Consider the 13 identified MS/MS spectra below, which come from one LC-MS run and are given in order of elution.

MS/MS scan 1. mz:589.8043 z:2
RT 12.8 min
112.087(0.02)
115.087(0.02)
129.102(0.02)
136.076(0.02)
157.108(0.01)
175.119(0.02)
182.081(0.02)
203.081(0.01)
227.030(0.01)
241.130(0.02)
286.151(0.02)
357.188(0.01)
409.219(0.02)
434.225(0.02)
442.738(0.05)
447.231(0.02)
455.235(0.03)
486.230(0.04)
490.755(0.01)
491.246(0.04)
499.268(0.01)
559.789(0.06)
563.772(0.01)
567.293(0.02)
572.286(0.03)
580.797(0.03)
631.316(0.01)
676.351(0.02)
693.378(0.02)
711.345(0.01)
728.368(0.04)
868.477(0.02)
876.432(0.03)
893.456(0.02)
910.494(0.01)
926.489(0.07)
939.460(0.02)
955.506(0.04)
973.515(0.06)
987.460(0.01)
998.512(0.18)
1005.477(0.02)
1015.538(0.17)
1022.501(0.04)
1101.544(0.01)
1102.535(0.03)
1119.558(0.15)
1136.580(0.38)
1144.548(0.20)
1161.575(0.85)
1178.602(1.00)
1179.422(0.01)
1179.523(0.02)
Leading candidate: REAEQRRAY
Assignment confidence: 90%
Close rivals: none in contention
Molecular formula: C48H79N19O16
Intensity explained: 36%
Interpreted peaks:
ion	m/z
immonium R-NH3	112.087
immonium Y	136.076
y1	182.081
b2	286.151
b3	357.188
y3	409.219
y7²⁺	447.231
b7-NH3²⁺	455.235
b4	486.230
b8-NH3²⁺	490.755
b8²⁺	499.268
parent-H2O²⁺	580.797
y5-NH3	676.351
y5	693.378
y7-NH3	876.432
y7	893.456
b7	926.489
y8-NH3	1005.477
y8	1022.501
parent	1178.602

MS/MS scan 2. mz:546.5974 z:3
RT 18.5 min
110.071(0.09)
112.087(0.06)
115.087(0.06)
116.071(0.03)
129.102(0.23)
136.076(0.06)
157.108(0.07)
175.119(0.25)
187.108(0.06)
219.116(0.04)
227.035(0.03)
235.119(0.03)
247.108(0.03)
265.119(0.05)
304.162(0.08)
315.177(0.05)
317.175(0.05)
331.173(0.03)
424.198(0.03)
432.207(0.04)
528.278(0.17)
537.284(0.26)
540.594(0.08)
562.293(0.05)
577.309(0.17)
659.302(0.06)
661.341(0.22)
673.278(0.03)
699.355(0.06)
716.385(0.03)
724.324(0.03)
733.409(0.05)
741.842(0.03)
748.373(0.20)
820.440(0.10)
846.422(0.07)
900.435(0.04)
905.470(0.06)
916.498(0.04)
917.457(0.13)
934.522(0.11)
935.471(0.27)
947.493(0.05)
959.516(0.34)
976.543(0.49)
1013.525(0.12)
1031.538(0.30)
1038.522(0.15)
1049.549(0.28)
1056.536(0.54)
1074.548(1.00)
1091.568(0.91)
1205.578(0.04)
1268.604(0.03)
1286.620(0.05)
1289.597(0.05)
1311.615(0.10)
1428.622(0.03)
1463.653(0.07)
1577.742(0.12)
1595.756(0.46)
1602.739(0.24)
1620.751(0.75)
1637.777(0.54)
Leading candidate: EYWRRREEEER
Assignment confidence: 90%
Close rivals: none in contention
Molecular formula: C69H104N24O23
Intensity explained: 14%
Interpreted peaks:
ion	m/z
immonium R-NH3	112.087
immonium Y	136.076
y1-H2O	157.108
y1	175.119
a2	265.119
y2	304.162
y6²⁺	424.198
parent-H2O³⁺	540.594
b9-NH3²⁺	659.302
y5-H2O	673.278
b6	947.493
b8	1205.578
b10	1463.653
parent	1637.777

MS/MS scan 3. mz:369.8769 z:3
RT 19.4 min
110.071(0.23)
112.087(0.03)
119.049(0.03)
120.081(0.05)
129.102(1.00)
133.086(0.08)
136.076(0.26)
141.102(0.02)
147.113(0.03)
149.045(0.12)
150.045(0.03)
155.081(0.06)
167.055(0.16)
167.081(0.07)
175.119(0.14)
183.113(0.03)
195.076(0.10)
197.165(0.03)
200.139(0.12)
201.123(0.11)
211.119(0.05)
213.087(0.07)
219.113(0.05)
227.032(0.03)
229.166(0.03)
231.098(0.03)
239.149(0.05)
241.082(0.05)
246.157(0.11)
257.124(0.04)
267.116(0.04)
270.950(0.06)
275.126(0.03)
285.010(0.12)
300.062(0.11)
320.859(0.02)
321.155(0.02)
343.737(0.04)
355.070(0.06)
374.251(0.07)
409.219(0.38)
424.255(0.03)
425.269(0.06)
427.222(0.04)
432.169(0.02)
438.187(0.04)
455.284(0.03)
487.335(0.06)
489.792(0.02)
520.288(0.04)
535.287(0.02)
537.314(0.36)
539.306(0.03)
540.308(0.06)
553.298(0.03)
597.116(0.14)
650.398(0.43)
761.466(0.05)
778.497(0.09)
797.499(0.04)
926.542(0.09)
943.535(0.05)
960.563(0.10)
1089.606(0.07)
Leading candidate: EEAKLKARY
Assignment confidence: 99%
Close rivals: none in contention
Molecular formula: C49H82N14O15
Intensity explained: 34%
Interpreted peaks:
ion	m/z
immonium R-NH3	112.087
immonium Y	136.076
a2	231.098
b2-H2O	241.082
y2-NH3	321.155
y3	409.219
y7²⁺	425.269
y8²⁺	489.792
y4-NH3	520.288
y4	537.314
b5-H2O	553.298
y5	650.398
y6-NH3	761.466
y6	778.497
b8	926.542
y8-H2O	960.563

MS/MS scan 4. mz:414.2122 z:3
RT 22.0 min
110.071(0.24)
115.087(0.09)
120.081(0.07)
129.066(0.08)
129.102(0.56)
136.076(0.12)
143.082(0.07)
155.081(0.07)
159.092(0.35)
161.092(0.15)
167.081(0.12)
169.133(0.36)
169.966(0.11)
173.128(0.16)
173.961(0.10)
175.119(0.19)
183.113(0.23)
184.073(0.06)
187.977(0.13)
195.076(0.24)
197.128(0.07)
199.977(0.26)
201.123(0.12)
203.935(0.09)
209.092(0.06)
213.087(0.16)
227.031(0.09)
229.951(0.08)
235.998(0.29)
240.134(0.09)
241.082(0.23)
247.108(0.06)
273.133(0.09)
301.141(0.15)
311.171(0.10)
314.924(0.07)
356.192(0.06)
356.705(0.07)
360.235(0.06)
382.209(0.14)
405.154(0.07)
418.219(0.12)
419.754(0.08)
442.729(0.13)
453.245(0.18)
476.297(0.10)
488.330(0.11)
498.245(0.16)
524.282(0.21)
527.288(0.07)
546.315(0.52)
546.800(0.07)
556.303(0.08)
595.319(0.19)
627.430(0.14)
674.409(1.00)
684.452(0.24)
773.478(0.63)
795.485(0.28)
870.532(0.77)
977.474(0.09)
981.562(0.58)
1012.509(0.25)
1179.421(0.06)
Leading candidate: EVQGDRMHLR
Assignment confidence: 90%
Close rivals: none in contention
Molecular formula: C50H85N19O16S
Intensity explained: 10%
Interpreted peaks:
ion	m/z
immonium H	110.071
y1	175.119
a2	201.123
y5²⁺	356.705
y7²⁺	442.729
y8-NH3²⁺	498.245
y4	556.303
y8	1012.509

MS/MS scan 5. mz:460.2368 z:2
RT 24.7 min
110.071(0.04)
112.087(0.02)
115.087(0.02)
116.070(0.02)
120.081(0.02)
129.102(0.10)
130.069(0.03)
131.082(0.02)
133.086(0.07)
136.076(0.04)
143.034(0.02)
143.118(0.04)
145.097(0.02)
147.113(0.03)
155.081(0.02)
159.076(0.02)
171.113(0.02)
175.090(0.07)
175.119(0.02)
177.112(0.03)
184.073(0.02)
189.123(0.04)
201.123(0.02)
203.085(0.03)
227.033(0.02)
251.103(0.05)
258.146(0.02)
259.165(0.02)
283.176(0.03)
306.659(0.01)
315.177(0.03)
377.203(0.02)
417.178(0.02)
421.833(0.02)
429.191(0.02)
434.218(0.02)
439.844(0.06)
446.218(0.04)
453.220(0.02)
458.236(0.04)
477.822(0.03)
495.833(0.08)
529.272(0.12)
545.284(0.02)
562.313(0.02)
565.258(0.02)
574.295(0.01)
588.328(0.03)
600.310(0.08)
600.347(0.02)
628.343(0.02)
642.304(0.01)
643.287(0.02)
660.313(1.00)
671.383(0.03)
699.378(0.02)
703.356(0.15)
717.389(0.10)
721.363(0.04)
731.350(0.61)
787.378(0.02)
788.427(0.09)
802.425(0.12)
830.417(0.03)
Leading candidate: MASRVDAVA
Assignment confidence: 99%
Close rivals: none in contention
Molecular formula: C37H66N12O13S
Intensity explained: 65%
Interpreted peaks:
ion	m/z
immonium R-NH3	112.087
int(AS-CO)	131.082
int(AS)	159.076
y2-H2O	171.113
a2	175.090
y2	189.123
b2	203.085
int(ASR)	315.177
b4-NH3	429.191
b4	446.218
int(SRVD)	458.236
b5	545.284
b6-H2O	642.304
b6-NH3	643.287
b6	660.313
y7-H2O	699.378
a7	703.356
y7	717.389
b7	731.350
y8	788.427
a8	802.425
b8	830.417

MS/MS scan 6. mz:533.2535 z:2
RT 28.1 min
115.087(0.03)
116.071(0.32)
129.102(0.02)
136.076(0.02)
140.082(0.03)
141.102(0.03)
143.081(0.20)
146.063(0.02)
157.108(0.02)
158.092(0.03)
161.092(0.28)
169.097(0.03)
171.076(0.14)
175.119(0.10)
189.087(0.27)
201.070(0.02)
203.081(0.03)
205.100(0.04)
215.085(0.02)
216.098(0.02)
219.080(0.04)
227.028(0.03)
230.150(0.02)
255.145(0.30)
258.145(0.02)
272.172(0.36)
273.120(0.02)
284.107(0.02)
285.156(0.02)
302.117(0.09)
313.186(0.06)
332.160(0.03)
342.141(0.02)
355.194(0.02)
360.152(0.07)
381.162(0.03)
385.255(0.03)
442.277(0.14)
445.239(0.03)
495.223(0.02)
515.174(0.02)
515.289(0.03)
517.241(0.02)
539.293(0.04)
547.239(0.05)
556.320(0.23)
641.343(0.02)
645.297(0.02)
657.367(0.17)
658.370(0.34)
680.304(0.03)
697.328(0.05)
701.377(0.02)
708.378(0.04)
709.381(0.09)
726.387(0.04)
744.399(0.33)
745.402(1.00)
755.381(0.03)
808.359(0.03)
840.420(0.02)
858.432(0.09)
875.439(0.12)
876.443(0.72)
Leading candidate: YPAYGQQPAA
Assignment confidence: 90%
Close rivals: none in contention
Molecular formula: C49H68N12O15
Intensity explained: 10%
Interpreted peaks:
ion	m/z
immonium Y	136.076
y2-H2O	143.081
y2	161.092
y3	258.145
b3	332.160
b4	495.223
b6	680.304
b7	808.359

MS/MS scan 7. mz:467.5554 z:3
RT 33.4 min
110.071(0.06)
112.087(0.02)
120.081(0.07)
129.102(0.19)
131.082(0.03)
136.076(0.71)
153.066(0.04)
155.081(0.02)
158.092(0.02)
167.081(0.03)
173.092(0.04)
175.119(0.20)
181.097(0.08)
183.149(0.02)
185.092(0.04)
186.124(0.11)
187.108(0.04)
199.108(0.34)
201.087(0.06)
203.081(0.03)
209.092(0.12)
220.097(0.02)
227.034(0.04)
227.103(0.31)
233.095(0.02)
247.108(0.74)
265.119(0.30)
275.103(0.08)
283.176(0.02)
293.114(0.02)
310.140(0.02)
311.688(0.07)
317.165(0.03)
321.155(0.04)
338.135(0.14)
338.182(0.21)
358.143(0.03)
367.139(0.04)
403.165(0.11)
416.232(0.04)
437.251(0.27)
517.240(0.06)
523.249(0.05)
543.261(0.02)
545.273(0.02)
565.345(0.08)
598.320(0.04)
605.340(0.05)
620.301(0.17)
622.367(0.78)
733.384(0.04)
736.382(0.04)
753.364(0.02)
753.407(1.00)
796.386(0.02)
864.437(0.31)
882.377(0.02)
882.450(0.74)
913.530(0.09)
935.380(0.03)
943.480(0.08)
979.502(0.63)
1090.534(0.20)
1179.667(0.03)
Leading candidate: EYEPEMGKVYR
Assignment confidence: 99%
Close rivals: none in contention
Molecular formula: C62H93N15O20S
Intensity explained: 73%
Interpreted peaks:
ion	m/z
immonium R-NH3	112.087
immonium Y	136.076
y1-NH3	158.092
y1	175.119
int(GK)	186.124
int(EP-CO)	199.108
int(EP-H2O)	209.092
int(EP)	227.103
a2	265.119
b2-H2O	275.103
y4²⁺	283.176
b2	293.114
y5²⁺	311.688
int(MGK)	317.165
y2-NH3	321.155
y2	338.182
int(PEM)	358.143
int(MGKV)	416.232
y3	437.251
int(PEMGK)	543.261
y4	565.345
y5-NH3	605.340
y5	622.367
y6-NH3	736.382
y6	753.407
y7-H2O	864.437
y7	882.450
y8	979.502
y9-H2O	1090.534

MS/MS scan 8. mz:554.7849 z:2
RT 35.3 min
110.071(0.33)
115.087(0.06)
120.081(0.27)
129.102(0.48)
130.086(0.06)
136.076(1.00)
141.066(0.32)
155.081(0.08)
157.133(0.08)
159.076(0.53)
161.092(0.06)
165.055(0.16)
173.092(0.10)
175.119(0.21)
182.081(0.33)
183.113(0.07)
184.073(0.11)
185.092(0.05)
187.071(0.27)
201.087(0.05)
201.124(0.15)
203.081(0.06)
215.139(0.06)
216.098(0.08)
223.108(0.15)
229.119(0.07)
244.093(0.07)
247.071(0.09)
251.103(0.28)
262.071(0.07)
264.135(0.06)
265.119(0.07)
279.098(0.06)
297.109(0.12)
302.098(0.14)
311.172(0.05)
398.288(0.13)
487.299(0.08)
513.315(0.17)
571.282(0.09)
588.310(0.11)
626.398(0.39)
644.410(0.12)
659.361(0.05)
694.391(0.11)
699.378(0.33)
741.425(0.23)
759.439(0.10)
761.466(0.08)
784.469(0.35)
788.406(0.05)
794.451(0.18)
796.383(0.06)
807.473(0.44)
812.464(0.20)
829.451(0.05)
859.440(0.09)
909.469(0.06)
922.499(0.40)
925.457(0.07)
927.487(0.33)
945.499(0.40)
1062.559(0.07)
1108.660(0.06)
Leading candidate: GEDIRKLDY
Assignment confidence: 99%
Close rivals: none in contention
Molecular formula: C48H77N13O17
Intensity explained: 49%
Interpreted peaks:
ion	m/z
immonium Y	136.076
a2	159.076
y1	182.081
b2	187.071
int(DI-CO)	201.124
int(DI)	229.119
y2-H2O	279.098
y2	297.109
b3	302.098
int(IRK)	398.288
int(DIRK)	513.315
b5	571.282
y5	694.391
b6	699.378
a7	784.469
b7-H2O	794.451
y6	807.473
b7	812.464
y7	922.499
b8	927.487

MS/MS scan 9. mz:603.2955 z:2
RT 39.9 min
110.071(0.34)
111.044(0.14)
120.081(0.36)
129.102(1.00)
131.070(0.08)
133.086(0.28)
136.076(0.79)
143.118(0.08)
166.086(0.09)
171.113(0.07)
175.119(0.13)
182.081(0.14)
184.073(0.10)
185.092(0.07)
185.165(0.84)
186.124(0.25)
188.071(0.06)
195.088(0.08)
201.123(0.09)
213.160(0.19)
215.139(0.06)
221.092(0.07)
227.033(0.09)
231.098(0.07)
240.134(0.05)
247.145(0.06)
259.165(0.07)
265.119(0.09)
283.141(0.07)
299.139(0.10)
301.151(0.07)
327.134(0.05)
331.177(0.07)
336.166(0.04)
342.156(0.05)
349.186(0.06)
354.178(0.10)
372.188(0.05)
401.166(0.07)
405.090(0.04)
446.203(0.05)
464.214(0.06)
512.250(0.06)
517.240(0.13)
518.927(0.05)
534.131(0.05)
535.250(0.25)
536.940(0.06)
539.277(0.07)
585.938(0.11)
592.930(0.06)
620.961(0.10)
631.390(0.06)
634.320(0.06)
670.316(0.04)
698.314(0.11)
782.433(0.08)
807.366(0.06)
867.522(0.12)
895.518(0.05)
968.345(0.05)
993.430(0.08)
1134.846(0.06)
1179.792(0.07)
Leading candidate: KGYGEYPTKY
Assignment confidence: 99%
Close rivals: none in contention
Molecular formula: C57H80N12O17
Intensity explained: 22%
Interpreted peaks:
ion	m/z
immonium Y	136.076
y1	182.081
b2	186.124
b3-H2O	331.177
b3	349.186
b5-H2O	517.240
b5	535.250
a6	670.316
b6	698.314

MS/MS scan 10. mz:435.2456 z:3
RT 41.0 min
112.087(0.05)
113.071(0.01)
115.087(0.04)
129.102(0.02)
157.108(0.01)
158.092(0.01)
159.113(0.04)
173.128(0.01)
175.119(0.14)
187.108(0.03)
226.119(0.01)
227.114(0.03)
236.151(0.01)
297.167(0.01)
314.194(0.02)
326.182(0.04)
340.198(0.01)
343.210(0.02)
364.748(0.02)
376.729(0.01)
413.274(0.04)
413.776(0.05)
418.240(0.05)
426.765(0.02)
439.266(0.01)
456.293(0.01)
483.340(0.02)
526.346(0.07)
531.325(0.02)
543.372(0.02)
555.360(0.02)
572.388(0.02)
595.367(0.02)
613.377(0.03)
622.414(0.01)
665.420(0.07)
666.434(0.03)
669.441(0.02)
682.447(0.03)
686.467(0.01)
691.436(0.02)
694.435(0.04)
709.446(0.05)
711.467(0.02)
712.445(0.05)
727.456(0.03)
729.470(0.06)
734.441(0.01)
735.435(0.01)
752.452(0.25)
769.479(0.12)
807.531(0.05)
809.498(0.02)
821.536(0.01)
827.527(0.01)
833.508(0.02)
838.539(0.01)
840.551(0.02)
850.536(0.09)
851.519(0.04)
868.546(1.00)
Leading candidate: TVKDLSELGSVR
Assignment confidence: 90%
Close rivals: none in contention
Molecular formula: C55H98N16O20
Intensity explained: 11%
Interpreted peaks:
ion	m/z
immonium R-NH3	112.087
y1-H2O	157.108
y1-NH3	158.092
a2	173.128
y1	175.119
y3-H2O	343.210
y4	418.240
y5	531.325

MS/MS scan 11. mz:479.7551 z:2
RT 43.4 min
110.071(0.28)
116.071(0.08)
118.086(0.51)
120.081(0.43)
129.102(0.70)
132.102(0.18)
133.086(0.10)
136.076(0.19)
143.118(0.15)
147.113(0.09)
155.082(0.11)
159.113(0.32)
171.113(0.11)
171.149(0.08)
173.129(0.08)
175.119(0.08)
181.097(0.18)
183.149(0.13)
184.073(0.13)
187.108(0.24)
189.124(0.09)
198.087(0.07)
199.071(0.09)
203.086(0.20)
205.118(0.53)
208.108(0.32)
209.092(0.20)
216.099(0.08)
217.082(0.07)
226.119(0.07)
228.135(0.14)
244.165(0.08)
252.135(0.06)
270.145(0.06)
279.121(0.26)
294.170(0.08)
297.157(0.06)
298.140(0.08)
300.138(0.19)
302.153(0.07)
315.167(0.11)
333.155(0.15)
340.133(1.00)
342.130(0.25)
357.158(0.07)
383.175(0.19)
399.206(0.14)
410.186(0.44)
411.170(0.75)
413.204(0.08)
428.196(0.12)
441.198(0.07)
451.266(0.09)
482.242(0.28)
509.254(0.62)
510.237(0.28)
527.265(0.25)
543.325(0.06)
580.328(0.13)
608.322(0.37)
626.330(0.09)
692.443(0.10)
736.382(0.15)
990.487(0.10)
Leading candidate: QPMAVVQSV
Assignment confidence: 99%
Close rivals: none in contention
Molecular formula: C41H71N11O13S
Intensity explained: 56%
Interpreted peaks:
ion	m/z
y1	118.086
int(AV-CO)	143.118
int(AV)	171.113
y2-H2O	187.108
int(QS-H2O)	198.087
int(MA)	203.086
y2	205.118
b2-H2O	208.108
b2-NH3	209.092
int(QS)	216.099
b2	226.119
int(VQ)	228.135
int(PMA)	300.138
int(MAV)	302.153
y3-H2O	315.167
b3-NH3	340.133
b3	357.158
int(PMAV)	399.206
b4-H2O	410.186
b4-NH3	411.170
b4	428.196
b5-H2O	509.254
b5-NH3	510.237
b5	527.265
b6-H2O	608.322
b6	626.330
b7-H2O	736.382

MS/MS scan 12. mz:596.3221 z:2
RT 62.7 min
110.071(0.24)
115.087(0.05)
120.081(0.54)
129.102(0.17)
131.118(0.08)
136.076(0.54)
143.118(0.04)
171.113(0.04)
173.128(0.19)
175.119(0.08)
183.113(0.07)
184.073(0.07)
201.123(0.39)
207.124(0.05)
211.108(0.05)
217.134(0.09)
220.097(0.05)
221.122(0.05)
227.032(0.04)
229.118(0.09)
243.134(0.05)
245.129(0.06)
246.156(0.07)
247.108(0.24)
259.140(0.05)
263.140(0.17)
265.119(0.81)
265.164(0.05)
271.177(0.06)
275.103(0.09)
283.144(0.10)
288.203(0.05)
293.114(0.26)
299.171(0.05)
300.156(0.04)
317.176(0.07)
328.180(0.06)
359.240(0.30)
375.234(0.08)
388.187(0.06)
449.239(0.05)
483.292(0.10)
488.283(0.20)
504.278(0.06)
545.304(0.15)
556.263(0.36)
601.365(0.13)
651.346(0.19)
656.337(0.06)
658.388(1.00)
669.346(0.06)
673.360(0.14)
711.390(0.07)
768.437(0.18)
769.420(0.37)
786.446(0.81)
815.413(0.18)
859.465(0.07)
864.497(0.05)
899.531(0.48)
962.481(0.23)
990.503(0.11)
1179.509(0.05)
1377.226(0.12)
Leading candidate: EYLQGLEARL
Assignment confidence: 99%
Close rivals: none in contention
Molecular formula: C53H86N14O17
Intensity explained: 51%
Interpreted peaks:
ion	m/z
immonium Y	136.076
int(GL-CO)	143.118
int(GL)	171.113
int(LE)	243.134
a2	265.119
y2-NH3	271.177
b2-H2O	275.103
y2	288.203
b2	293.114
int(LQG)	299.171
int(GLE)	300.156
y3	359.240
b3-H2O	388.187
y4	488.283
y5	601.365
y6	658.388
y7-H2O	768.437
y7-NH3	769.420
y7	786.446
y8	899.531

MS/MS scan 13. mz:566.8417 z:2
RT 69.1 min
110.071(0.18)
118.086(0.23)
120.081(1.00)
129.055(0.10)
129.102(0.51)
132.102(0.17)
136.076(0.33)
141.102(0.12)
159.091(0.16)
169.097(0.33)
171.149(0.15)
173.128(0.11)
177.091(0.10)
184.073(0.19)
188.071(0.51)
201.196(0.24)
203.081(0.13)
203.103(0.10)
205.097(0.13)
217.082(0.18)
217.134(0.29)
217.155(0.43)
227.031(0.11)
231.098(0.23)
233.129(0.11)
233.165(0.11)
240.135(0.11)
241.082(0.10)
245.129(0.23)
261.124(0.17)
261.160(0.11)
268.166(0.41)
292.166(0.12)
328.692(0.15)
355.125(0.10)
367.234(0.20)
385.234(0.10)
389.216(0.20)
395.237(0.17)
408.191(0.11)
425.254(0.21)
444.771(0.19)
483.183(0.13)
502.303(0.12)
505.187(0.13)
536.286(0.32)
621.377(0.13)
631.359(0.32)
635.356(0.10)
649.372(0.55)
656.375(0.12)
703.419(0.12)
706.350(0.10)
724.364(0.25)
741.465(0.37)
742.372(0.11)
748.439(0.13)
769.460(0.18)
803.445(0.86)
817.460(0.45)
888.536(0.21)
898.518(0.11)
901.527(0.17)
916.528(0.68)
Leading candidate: FPYKIPAVVV
Assignment confidence: 99%
Close rivals: none in contention
Molecular formula: C58H89N11O12
Intensity explained: 43%
Interpreted peaks:
ion	m/z
y1	118.086
immonium F	120.081
immonium Y	136.076
a2	217.134
y2	217.155
b2	245.129
int(PAV)	268.166
int(PAVV)	367.234
int(PYK)	389.216
b3	408.191
int(PYKI)	502.303
b4	536.286
a5	621.377
b5-H2O	631.359
b5	649.372
b7	817.460
a8	888.536
b8-H2O	898.518
b8	916.528

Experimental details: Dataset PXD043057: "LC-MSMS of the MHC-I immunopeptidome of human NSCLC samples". Biological source: Homo sapiens. Recorded for this sample: material: lung tumor tissue; clinical group: non-small cell lung carcinoma; extract: MHC class I immunoprecipitation (W6/32), eluted peptides. Protease: none. Instrument of acquisition: orbitrap.